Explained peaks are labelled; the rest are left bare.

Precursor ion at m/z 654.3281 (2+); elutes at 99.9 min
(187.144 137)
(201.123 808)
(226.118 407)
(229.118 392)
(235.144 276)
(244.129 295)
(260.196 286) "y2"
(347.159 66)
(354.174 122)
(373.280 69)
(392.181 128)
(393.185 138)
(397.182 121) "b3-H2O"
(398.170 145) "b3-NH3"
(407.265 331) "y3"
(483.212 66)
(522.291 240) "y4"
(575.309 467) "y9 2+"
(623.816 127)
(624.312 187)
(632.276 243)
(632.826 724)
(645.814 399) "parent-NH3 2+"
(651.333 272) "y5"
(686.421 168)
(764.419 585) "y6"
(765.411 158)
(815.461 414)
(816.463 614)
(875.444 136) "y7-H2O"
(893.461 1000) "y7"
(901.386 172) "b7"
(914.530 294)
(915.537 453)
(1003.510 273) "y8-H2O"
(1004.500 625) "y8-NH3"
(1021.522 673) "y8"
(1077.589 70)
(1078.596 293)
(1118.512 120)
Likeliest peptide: (carb)-DKQELEDFIK, probability 99%
Elemental formula: C57H90N14O21; Matched intensity: 46%

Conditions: Origin (species): Homo sapiens. Experimental condition: run type: fraction series; material: cell lysate tryptic digest; method: 2D SCX-RP UHPLC-MS/MS, long gradients; fraction: SCX 10 mM salt step. Enzyme used for proteolysis: trypsin. Fragmentation was carried out by HCD.